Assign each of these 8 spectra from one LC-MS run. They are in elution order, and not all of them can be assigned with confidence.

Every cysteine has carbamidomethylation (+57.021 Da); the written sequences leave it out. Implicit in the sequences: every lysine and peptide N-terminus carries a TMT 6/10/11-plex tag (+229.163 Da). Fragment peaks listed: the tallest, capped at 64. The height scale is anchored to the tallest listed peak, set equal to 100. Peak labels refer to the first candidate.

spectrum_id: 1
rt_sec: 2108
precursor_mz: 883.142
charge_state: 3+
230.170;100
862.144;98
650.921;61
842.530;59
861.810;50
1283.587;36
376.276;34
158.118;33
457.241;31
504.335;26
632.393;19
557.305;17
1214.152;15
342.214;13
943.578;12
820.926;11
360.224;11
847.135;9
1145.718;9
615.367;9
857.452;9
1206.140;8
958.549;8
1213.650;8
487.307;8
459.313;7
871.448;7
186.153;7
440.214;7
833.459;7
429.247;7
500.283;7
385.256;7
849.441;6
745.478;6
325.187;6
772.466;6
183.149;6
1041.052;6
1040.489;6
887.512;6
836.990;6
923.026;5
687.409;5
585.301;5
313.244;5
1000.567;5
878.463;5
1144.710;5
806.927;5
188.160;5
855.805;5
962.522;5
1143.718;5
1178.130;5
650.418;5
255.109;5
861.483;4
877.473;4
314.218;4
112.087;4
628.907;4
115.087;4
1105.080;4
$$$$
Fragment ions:
mz,ion
376.276,y1
504.335,y2
632.393,y3
745.478,y4
842.530,y5
943.578,y6
487.307,y2-NH3
615.367,y3-NH3
861.810,prec-CH4SO(3+)
877.473,prec-NH3(3+)
112.087,imm R-NH3
230.170,cleaved tag
862.144,prec-CH4SO(3+) 13C
Candidates, best first: {"IRDEM[Oxidation]VATEQ[Deamidated]ERTPLQQK": 0.75, "IRDEM[Oxidation]VATEQERTPLQQK as its M+1 isotope": 0.05}
Deamidation and a 13C precursor both add about 1 Da.
Neutral mass: 2646.404 Da

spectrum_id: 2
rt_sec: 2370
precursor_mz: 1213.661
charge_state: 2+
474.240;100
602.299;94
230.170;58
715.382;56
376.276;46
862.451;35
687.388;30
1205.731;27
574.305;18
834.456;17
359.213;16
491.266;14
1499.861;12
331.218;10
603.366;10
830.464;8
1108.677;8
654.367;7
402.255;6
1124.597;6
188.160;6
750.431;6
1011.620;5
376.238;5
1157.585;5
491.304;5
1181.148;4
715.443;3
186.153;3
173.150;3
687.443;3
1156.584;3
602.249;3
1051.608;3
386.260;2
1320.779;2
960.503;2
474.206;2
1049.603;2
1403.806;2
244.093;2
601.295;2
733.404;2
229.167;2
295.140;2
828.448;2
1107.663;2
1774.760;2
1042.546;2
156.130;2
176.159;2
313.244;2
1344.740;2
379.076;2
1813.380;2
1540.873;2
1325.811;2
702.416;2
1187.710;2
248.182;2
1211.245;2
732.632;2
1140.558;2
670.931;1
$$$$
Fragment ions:
mz,ion
376.276,y1
491.304,y2
654.367,y3
1011.620,y4
1108.677,y5
1205.731,y6
359.213,b1
474.240,b2
602.299,b3
715.382,b4
862.451,b5
1187.710,y6-H2O
1499.861,y9-CH4SO
1042.546,b7-CH4SO
1156.584,b8-CH4SO
331.218,a1
574.305,a3
687.388,a4
834.456,a5
244.093,int(DQ)
733.404,int(PKYD)
830.464,int(PPKYD)
230.170,cleaved tag
1157.585,b8-CH4SO 13C
Candidates, best first: {"EDQIFPM[Oxidation]NPPKYDK as its M+1 isotope": 0.95}
Bonds covered: 11 of 13
Neutral mass: 2425.307 Da (M+1 peak)

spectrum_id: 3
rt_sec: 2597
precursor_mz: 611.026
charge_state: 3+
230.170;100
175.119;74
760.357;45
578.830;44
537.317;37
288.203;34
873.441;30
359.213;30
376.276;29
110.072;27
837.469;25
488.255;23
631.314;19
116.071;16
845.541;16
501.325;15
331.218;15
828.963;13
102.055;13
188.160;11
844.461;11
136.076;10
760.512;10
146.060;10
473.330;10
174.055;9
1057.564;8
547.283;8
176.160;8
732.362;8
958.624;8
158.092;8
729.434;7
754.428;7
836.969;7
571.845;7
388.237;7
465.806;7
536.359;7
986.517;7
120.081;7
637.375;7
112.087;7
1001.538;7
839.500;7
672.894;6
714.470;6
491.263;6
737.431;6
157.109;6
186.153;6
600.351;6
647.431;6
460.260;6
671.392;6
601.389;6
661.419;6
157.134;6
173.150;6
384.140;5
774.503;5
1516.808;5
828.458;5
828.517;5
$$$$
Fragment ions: no ion series assigned
Candidates, best first: no peptide assigned
Neutral mass: 1830.056 Da

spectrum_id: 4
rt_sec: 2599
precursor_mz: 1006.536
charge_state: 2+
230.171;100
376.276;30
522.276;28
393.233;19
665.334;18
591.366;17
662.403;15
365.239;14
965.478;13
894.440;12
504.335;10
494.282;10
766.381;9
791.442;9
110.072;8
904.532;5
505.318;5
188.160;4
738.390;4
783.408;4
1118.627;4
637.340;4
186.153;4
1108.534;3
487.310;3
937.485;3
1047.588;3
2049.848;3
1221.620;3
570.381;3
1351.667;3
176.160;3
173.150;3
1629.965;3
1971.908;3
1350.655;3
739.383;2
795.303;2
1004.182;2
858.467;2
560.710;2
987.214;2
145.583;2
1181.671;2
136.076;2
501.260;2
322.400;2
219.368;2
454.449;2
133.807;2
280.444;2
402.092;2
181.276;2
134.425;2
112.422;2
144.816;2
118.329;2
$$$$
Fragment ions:
mz,ion
376.276,y1
504.335,y2
591.366,y3
662.403,y4
791.442,y5
904.532,y6
1047.588,y7
1118.627,y8
393.233,b1
522.276,b2
665.334,b3
766.381,b4
894.440,b5
965.478,b6
1108.534,b7
1221.620,b8
1350.655,b9
487.310,y2-NH3
365.239,a1
494.282,a2
637.340,a3
738.390,a4
937.485,a6
136.076,imm Y
230.171,cleaved tag
1351.667,b9 13C
Candidates, best first: {"YEE[Methyl]TQAE[Methyl]LEASQK": 0.90}
Bonds covered: 12 of 12
Neutral mass: 2011.057 Da

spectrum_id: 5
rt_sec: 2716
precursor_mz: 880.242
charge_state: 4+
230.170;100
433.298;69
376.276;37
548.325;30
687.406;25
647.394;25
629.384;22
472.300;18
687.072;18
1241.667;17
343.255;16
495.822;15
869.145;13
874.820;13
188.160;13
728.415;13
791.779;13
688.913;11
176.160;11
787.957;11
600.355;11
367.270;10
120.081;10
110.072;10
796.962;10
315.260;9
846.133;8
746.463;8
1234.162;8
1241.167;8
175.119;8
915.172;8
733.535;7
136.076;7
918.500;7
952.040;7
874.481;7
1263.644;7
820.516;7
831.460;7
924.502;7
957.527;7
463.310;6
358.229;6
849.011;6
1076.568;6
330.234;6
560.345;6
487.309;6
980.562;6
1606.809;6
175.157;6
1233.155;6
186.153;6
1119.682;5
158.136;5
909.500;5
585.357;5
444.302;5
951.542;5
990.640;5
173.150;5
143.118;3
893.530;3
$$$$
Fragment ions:
mz,ion
376.276,y1
433.298,y2
548.325,y3
647.394,y4
746.463,y5
893.530,y6
980.562,y7
358.229,b1
585.357,b3
629.384,b7(2+)
687.072,b12(3+)
791.779,b15(3+)
846.133,b16(3+)
330.234,a1
120.081,imm F
136.076,imm Y
230.170,cleaved tag
687.406,b12(3+) 13C
Candidates, best first: {"QNLTVKDVTKEDQGEYSFVVDGK as its M+2 isotope": 0.90, "QNLTVKDVTKEDQ[Deamidated]GEYSFVVDGK as its M+1 isotope": 0.05}
Deamidation and a 13C precursor both add about 1 Da.
Bonds covered: 12 of 22
Neutral mass: 3516.939 Da (M+2 peak)

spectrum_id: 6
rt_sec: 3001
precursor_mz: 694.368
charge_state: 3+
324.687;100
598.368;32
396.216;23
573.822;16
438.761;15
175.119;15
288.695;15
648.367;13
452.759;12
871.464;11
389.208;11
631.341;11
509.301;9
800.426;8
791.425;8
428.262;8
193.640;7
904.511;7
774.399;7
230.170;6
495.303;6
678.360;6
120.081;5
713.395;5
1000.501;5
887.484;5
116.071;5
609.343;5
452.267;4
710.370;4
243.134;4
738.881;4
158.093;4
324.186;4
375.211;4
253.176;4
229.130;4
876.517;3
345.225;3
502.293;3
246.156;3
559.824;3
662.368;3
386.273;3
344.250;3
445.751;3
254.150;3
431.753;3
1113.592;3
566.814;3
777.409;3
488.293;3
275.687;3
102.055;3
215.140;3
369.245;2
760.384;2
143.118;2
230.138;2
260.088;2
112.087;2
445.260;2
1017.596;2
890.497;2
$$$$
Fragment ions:
mz,ion
175.119,y1
246.156,y2
345.225,y3
662.368,y6
386.273,b1
193.640,b1(2+)
648.367,b3
324.687,b3(2+)
791.425,b4
396.216,b4(2+)
904.511,b5
452.759,b5(2+)
1017.596,b6
509.301,b6(2+)
573.822,b7(2+)
609.343,b8(2+)
710.370,b10(2+)
738.881,b11(2+)
158.093,y1-NH3
229.130,y2-NH3
428.262,y4-CH4SO
598.368,y6-CH4SO
713.395,y7-CH4SO
800.426,y8-CH4SO
871.464,y9-CH4SO
1000.501,y10-CH4SO
1113.592,y11-CH4SO
631.341,b3-NH3
774.399,b4-NH3
887.484,b5-NH3
876.517,a5
215.140,int(LE-CO)
243.134,int(LE)
260.088,int(SDG)
102.055,imm E
112.087,imm R-NH3
120.081,imm F
230.170,cleaved tag
Candidates, best first: {"RFDE[Methyl]ILEASDGIM[Oxidation]VAR": 0.90}
Bonds covered: 12 of 15
Neutral mass: 2080.082 Da

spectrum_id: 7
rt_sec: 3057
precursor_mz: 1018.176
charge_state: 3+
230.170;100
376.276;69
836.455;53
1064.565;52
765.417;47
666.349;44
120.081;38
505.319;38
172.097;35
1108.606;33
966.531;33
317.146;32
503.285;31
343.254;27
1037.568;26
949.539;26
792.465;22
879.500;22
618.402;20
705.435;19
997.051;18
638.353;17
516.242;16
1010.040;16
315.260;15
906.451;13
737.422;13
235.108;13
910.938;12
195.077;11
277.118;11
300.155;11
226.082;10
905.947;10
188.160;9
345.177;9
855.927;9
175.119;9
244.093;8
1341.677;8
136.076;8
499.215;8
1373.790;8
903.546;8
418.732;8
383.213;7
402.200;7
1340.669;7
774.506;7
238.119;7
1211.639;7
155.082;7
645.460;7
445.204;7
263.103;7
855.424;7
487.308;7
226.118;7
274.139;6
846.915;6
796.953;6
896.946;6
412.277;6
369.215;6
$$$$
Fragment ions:
mz,ion
376.276,y1
505.319,y2
618.402,y3
705.435,y4
792.465,y5
879.500,y6
966.531,y7
1037.568,y8
1108.606,y9
343.254,b1
503.285,b2
666.349,b3
765.417,b4
836.455,b5
949.539,b6
1064.565,b7
1211.639,b8
487.308,y2-H2O
315.260,a1
638.353,a3
737.422,a4
235.108,int(DF-CO)
263.103,int(DF)
300.155,int(ALD)
317.146,int(AASS)
120.081,imm F
136.076,imm Y
230.170,cleaved tag
Candidates, best first: {"LCYVALDFE[Methyl]QE[Methyl]M[Oxidation]ATAASSSSLEK": 0.55}
Neutral mass: 3051.506 Da

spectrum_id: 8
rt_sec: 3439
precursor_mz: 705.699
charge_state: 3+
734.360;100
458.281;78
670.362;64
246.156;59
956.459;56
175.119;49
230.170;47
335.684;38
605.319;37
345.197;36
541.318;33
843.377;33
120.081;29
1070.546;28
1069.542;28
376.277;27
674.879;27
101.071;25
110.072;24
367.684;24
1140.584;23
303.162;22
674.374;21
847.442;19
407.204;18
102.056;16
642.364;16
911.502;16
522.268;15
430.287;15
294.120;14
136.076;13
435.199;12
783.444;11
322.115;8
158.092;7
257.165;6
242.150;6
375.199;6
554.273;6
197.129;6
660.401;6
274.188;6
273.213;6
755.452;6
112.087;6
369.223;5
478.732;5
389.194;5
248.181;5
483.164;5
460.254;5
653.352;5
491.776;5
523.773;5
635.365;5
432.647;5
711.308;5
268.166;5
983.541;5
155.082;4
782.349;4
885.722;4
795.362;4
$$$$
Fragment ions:
mz,ion
175.119,y1
246.156,y2
375.199,y3
522.268,y4
843.377,y7
956.459,y8
478.732,y8(2+)
1069.542,y9
1140.584,y10
345.197,b1
458.281,b2
605.319,b3
734.360,b4
847.442,b5
158.092,y1-NH3
541.318,b3-CH4SO
670.362,b4-CH4SO
783.444,b5-CH4SO
911.502,b6-CH4SO
430.287,a2
242.150,int(LQ)
322.115,int(D[Dehydrated]SH)
435.199,int(ID[Dehydrated]SH)
101.071,imm Q
102.056,imm E
110.072,imm H
112.087,imm R-NH3
120.081,imm F
230.170,cleaved tag
1070.546,y9 13C
Candidates, best first: {"DLM[Oxidation]ELQALID[Dehydrated]SHFEAR": 0.70, "DLM[Oxidation]ELQALIDS[Dehydrated]HFEAR": 0.20}
The fragments leave the site open.
Neutral mass: 2114.075 Da

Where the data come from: This one is from Mus musculus. Conditions of this sample: strain: C57BL/6 background; material: tibialis anterior muscle; health: mixed: healthy and Duchenne muscular dystrophy models; time: 80 weeks of age; multiplexed genotypes: wild type, mdx, mdx52 (3 mice each); fraction: IEF fraction 48. Digestion protease: trypsin. The mass spectrometer used was Q Exactive, with HCD as the fragmentation method.